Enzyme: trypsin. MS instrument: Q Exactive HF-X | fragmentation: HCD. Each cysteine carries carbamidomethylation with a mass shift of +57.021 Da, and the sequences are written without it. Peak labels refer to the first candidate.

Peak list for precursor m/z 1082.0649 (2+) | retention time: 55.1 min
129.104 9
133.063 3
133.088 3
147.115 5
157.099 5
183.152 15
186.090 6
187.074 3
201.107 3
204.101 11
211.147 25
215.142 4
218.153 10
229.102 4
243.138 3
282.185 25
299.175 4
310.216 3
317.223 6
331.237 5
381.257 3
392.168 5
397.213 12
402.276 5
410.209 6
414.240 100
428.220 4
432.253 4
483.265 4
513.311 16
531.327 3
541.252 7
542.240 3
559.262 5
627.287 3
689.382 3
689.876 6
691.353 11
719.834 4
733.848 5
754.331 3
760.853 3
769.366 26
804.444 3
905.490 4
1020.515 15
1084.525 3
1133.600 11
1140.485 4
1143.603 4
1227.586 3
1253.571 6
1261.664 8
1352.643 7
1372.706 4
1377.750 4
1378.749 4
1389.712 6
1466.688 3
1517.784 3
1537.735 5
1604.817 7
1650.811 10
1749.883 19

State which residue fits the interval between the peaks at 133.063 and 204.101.
A gap of 71.038 fits alanine (A), residue mass 71.037.

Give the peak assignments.
414.240 -> y4; 769.366 -> b15++; 282.185 -> PLA internal; 211.147 -> PL internal; 1749.883 -> b17; 513.311 -> y5; 183.152 -> PL-CO internal; 397.213 -> y4-NH3; 204.101 -> y2; 1650.811 -> b16; 1352.643 -> b13; 186.090 -> y2-H2O; 1253.571 -> b12; 1537.735 -> b15; 733.848 -> b14++; 1140.485 -> b11; 299.175 -> y3-H2O; 760.853 -> b15-NH3++; 133.063 -> y1; 381.257 -> AIVP internal; 310.216 -> IVP internal; 627.287 -> b12++; 1466.688 -> b14; 754.331 -> b7; 187.074 -> y2-NH3

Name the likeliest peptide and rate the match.
VEGMEAHGNSQIVNAIVPLAN (very high)